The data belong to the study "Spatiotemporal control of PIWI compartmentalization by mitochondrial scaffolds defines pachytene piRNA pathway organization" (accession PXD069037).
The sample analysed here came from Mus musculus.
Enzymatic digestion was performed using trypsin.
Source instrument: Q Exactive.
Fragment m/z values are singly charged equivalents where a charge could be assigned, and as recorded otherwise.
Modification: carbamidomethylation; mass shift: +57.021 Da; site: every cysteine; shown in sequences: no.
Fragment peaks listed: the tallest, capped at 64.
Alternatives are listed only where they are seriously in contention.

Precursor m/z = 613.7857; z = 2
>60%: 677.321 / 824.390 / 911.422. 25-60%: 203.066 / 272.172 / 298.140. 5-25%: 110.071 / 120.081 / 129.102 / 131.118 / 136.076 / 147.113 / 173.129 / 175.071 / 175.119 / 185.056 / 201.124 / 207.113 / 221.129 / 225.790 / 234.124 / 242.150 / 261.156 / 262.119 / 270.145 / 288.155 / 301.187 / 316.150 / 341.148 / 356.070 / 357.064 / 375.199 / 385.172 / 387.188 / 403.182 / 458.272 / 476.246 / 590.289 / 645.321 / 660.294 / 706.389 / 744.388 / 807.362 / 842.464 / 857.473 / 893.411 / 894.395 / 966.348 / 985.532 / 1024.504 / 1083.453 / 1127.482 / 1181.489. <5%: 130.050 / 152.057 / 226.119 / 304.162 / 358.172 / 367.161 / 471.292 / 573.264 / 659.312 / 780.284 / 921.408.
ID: DSLSFSNTNNK (confidence 99%)
Formula: C50H79N15O21
Share of listed intensity explained: 65%
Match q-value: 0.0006
Protein match: Complement C1q subcomponent subunit A (C1qa, P98086)
Residues whose order the peaks leave open: D1-S2
Peaks accounted for: 120.08 immonium F, 129.10 y1-18, 147.11 y1, 173.13 internal SL-28, 175.07 a2, 185.06 b2-18, 201.12 internal SL, 203.07 b2, 261.16 y2, 288.16 a3, 298.14 b3-18, 316.15 b3, 358.17 y3-17, 375.20 y3, 385.17 b4-18, 403.18 b4, 476.25 y4, 573.26 y5-17, 590.29 y5, 659.31 y6-18, 660.29 y6-17, 677.32 y6, 807.36 y7-17, 824.39 y7, 893.41 y8-18, 894.40 y8-17, 911.42 y8, 1024.50 y9